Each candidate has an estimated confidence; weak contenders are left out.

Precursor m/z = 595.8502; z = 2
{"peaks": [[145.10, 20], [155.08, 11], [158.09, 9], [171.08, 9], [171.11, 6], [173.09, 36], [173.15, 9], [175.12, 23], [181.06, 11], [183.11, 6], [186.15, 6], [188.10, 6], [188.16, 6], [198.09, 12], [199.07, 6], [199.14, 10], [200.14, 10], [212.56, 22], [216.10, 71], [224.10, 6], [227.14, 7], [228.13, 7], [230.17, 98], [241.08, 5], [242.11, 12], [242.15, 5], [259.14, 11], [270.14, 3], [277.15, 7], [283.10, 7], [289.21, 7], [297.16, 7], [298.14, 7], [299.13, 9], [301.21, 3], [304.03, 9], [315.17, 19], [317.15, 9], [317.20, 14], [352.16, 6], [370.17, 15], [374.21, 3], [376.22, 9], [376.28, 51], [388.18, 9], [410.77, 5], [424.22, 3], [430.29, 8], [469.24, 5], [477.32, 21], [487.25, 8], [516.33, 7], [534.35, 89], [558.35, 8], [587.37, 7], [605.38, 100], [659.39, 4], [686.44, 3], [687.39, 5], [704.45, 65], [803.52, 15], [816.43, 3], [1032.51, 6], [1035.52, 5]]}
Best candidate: ATSQVVAGTK(+229.16)
Posterior probability: 99%
Other contenders: -
Modified residues: a TMT 6/10/11-plex tag on K10 | Formula: C48[13C]4H92N13[15N]O17 | Precursor mass error: -0.9 ppm | Matched intensity: 73% | Bonds covered: 7 of 9 | From protein: Kininogen-1 (Kng1, O08677) | Protein positions: 306-315 | Species: Mus musculus | Neutral mass: 1189.686 Da | Residues whose order the peaks leave open: A1-T2, S3-Q4
Annotated peaks: y1 (376.28), y2 (477.32), y3 (534.35), y4 (605.38), y5 (704.45), y6 (803.52), b2 (173.09), b4 (388.18), b5 (487.25), y3-H2O (516.33), y4-H2O (587.37), y5-H2O (686.44), b2-H2O (155.08), b3-H2O (242.11), b4-H2O (370.17), b5-H2O (469.24), a2 (145.10), internal VA (171.11), internal SQ-CO (188.10), internal SQ-H2O (198.09), internal VV (199.14), internal QV-CO (200.14), internal SQ (216.10), internal QV (228.13), internal SQV-H2O (297.16), internal TSQ-H2O (299.13), internal SQV (315.17), internal TSQ (317.15), cleaved tag (230.17)

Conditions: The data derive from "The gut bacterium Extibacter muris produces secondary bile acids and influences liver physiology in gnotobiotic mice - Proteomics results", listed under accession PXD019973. The analysed material came from Mus musculus. The sample: material: liver. The digest was prepared with trypsin. These spectra were measured on Q Exactive HF.